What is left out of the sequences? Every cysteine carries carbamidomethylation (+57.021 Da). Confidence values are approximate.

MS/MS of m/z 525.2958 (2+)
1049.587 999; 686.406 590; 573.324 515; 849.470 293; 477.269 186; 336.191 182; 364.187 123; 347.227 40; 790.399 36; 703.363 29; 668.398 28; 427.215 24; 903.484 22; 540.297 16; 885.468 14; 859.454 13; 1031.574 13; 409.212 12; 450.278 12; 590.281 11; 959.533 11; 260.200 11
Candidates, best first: {"K(lac)YLPESLK": "75%"}
Peak identities:
1049.587 999 p; 686.406 590 y6; 573.324 515 y5; 849.470 293 y7; 477.269 186 b3; 336.191 182 a2; 364.187 123 b2; 347.227 40 y3; 790.399 36 b6; 703.363 29 b5; 668.398 28 y6-H2O; 427.215 24 int(LPES); 903.484 22 b7; 540.297 16 n/a; 885.468 14 b7-H2O; 859.454 13 n/a; 1031.574 13 n/a; 409.212 12 n/a; 450.278 12 n/a; 590.281 11 n/a; 959.533 11 n/a; 260.200 11 y2

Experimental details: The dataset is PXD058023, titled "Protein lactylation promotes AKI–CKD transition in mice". Sample species: Mus musculus. Recorded for this sample: material: kidney. Cleaved with trypsin. Tandem mass spectra were obtained on timsTOF Pro. Processing: isotope clusters collapsed and converted to charge 1; other peaks left as measured.